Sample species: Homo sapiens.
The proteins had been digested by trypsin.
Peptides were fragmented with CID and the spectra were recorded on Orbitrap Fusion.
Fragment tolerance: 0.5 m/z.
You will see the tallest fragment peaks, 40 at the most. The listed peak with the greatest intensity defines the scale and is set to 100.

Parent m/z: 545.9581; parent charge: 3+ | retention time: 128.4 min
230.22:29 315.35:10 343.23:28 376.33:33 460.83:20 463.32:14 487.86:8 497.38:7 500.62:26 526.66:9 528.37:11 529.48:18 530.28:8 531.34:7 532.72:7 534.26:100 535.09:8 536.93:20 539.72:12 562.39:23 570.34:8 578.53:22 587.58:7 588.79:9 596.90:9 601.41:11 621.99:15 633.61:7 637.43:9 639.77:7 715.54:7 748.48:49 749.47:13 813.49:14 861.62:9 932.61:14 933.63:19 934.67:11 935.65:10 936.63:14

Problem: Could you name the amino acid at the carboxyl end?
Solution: That is lysine (K).

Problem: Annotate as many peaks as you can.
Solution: y1 at 376.33 | y2 at 463.32 | b5^2 at 500.62 | b7-H2O^2 at 578.53 | b7^2 at 587.58 | b8-H2O^2 at 621.99 | y4 at 637.43 | b4 at 813.49

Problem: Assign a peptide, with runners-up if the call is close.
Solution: (tmt)-C(cam)YLFWSSSK(tmt)
P(correct): 0.98

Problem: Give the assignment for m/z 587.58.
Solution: m/z: 587.58 | Ion: b7^2 | Description: the first 7 residues (CYLFWSS), charge 2+

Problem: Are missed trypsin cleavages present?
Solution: None.

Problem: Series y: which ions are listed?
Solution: y1, y2 and y4.

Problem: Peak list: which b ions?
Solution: b4, b5 and b7.